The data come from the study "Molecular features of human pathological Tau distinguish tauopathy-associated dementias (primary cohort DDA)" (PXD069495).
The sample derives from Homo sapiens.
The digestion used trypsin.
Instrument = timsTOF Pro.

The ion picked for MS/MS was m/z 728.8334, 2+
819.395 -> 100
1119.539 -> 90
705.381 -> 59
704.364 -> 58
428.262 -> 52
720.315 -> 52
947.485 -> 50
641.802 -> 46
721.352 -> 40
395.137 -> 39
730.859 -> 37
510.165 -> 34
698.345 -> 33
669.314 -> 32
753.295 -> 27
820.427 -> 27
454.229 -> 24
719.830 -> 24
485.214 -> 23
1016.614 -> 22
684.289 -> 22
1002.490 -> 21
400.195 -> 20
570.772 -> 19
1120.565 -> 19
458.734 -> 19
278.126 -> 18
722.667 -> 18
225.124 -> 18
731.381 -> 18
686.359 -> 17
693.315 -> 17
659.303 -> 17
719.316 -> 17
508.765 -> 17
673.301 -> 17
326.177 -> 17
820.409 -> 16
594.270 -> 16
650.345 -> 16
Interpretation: C(pam)YGDKDEFPGVR (99%)
Elemental formula: C63H93N17O21S | Precursor error: +4.8 ppm | Share of listed intensity explained: 48% | Bond coverage: 7 of 11 | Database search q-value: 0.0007 | From protein: Aggrecan core protein (ACAN, P16112) | Location: 220-231 | Taxon: Homo sapiens | Measured neutral mass: 1455.652 Da
Annotated peaks: 395.137: b3, 428.262: y4, 510.165: b4, 641.802: y11^2, 686.359: y6-H2O, 704.364: y6, 719.830: precursor-H2O^2, 720.315: precursor-NH3^2, 753.295: b6, 819.395: y7, 947.485: y8, 1119.539: y10